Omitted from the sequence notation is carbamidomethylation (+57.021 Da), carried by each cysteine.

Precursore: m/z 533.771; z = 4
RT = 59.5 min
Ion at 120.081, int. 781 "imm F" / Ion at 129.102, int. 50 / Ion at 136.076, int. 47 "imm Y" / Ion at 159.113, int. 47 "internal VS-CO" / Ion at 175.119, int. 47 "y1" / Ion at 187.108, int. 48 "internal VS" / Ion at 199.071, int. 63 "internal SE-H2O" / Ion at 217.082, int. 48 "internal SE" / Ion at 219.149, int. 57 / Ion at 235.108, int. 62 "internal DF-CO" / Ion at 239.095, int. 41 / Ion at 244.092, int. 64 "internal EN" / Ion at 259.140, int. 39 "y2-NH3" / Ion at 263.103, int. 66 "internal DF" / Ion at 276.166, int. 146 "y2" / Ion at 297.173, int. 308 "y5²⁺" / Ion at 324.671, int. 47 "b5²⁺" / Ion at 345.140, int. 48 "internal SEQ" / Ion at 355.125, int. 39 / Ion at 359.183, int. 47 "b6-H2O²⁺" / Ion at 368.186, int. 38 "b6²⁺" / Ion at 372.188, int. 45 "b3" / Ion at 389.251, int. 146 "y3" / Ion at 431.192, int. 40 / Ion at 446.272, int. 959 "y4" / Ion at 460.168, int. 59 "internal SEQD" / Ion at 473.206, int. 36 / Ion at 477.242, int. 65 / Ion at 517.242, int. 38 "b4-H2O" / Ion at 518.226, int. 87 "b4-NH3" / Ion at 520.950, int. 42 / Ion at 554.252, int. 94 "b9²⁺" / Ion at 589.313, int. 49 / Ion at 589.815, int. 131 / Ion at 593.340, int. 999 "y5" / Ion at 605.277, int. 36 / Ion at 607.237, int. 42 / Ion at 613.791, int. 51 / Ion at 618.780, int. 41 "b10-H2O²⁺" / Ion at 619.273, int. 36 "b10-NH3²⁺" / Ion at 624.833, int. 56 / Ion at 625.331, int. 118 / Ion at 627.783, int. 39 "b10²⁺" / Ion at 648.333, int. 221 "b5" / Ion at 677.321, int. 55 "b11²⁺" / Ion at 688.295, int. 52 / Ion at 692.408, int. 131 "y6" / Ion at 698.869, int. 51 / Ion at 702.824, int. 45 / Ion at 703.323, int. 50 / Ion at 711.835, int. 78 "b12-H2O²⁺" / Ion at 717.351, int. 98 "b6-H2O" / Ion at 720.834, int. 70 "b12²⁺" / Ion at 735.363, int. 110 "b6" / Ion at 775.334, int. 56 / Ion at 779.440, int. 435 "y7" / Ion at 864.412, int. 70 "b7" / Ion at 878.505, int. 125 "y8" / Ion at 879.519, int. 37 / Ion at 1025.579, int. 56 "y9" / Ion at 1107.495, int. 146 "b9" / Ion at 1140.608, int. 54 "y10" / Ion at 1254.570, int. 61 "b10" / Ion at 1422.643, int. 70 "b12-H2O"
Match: KENYLSEQDFVSVFGITR - confident
Elemental formula: C96H146N24O31
Calculated monoisotopic mass: 2131.0586 Da
Bond coverage: 14 of 17
Observed mass: 2131.055 Da
Residues the ladder does not order: K1-N3, Y4-L5

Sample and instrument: The analysed material came from Homo sapiens. Digest: trypsin. Dissociation method: HCD.